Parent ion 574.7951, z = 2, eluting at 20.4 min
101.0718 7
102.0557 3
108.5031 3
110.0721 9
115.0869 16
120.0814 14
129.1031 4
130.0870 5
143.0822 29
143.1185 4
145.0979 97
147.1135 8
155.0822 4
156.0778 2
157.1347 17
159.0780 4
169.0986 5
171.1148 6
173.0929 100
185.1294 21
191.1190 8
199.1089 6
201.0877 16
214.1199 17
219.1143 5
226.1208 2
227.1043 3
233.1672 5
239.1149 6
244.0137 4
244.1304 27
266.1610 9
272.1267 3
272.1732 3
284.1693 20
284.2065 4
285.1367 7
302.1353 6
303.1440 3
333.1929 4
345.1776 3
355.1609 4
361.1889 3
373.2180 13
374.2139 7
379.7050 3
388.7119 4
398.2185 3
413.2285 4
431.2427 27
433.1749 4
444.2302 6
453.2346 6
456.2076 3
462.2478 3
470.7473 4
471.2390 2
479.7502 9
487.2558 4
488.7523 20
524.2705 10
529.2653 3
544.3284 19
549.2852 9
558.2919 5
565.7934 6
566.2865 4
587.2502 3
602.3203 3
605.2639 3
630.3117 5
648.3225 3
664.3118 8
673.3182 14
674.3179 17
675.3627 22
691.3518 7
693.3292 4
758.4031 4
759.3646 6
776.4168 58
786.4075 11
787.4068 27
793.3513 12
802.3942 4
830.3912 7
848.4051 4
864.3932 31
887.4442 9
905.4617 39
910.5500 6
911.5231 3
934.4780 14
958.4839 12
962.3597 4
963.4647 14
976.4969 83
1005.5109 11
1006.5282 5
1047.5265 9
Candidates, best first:
  TAAETMIFHK, probability 99%
Modifications: none | Elemental formula: C51H81N13O15S | Calculated mass: 1147.5696 Da | Mass error: +5.3 ppm | Share of listed intensity explained: 63% | Bond coverage: 8 of 9 | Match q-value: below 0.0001 | Protein match: CBS domain-containing protein (C3Y92_00650, A0A4P6HH76) | Position in protein: 85-94 | Measured neutral mass: 1147.576 Da | Order not fixed by the main ion series: F8-H9
Peak identities:
* 173.0929 = b2
* 145.0979 = a2
* 976.4969 = y8
* 776.4168 = y6
* 905.4617 = y7
* 143.0822 = internal-AA
* 431.2427 = y3
* 244.1304 = b3
* 675.3627 = y5
* 488.7523 = y8++
* 544.3284 = y4
* 201.0877 = internal-AE
* 115.0869 = internal-AA-CO
* 120.0814 = F immonium
* 958.4839 = y8-H2O
* 524.2705 = y9++
* 479.7502 = y8-H2O++
* 266.1610 = y2-H2O
* 887.4442 = y7-H2O
* 1047.5265 = y9
* 110.0721 = H immonium
* 147.1135 = y1
* 285.1367 = internal-FH
* 444.2302 = y7-H2O++
* 302.1353 = internal-AET
* 453.2346 = y7++
* 565.7934 = p-H2O++
* 130.0870 = y1-NH3
* 129.1031 = y1-H2O
* 758.4031 = y6-H2O
* 388.7119 = y6++
* 433.1749 = internal-AETM
* 355.1609 = b4-H2O
* 413.2285 = y3-H2O
* 566.2865 = p-NH3++
* 155.0822 = b2-H2O
* 398.2185 = internal-IFH
* 456.2076 = b5-H2O
* 272.1267 = internal-AAE
* 529.2653 = internal-MIFH
* 605.2639 = b6
* 102.0557 = E immonium
* 587.2502 = b6-H2O
* 379.7050 = y6-H2O++
* 226.1208 = b3-H2O

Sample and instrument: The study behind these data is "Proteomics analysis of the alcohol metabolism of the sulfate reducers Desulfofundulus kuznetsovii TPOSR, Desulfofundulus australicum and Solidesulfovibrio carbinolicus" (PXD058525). Enzyme used for proteolysis: trypsin. Note that the data were acquired on Orbitrap Exploris 480 with HCD fragmentation.